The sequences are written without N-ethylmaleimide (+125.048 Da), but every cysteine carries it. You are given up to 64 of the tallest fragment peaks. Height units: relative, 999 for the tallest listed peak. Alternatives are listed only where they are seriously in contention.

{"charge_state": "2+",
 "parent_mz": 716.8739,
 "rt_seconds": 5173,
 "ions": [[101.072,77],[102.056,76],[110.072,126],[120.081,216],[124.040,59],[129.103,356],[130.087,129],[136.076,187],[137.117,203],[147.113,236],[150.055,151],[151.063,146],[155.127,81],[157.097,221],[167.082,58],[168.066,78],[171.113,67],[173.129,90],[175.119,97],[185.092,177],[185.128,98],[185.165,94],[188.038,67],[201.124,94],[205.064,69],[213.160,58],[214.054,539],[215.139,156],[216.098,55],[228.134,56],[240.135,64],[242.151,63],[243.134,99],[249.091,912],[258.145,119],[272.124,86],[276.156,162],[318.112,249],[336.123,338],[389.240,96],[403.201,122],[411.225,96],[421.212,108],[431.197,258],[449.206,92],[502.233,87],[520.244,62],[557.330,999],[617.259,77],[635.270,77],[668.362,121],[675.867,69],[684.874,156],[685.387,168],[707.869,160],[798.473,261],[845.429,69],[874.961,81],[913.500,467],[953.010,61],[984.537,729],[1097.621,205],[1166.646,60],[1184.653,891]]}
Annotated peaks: 147.11 y1 +K, 276.16 y2 +E, 389.24 y3 +L, 557.33 y5 +PA, 685.39 y6 +Q, 798.47 y7 +L, 913.50 y8 +D, 984.54 y9 +A, 1097.62 y10 +L, 1184.65 y11 +S, 249.09 b2 +TM[Oxidation], 336.12 b3 +S, 449.21 b4 +L, 520.24 b5 +A, 635.27 b6 +D, 129.10 y1-H2O, 130.09 y1-NH3, 258.15 y2-H2O, 668.36 y6-NH3, 1166.65 y11-H2O, 185.09 b2-CH4SO, 272.12 b3-CH4SO, 318.11 b3-H2O, 431.20 b4-H2O, 502.23 b5-H2O, 617.26 b6-H2O, 421.21 a4, 684.87 parent-CH4SO^2, 707.87 parent-H2O^2, 173.13 internal SL-CO, 185.13 internal LA, 201.12 internal SL, 215.14 internal LE-CO, 242.15 internal LQ, 243.13 internal LE, 411.23 internal PALE, 101.07 imm. Q, 102.06 imm. E
Best hit: TM[Oxidation]SLADLQPALEK (almost certain)
Modifications: oxidation on M2
Formula: C61H105N15O22S
Matched intensity: 74%
Bonds covered: 10 of 12
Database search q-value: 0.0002
Organism: Drosophila melanogaster
Neutral mass: 1431.733 Da
Order not shown by the fragments: T1-M2, P9-A10

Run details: The analysed material came from Drosophila melanogaster. Recorded for this sample: strain: S2R+; material: cells; silac mix: Hakai knockdown (heavy) vs lacZ control knockdown (light), forward. Enzyme used for proteolysis: trypsin. These are HCD spectra acquired on Q Exactive Plus.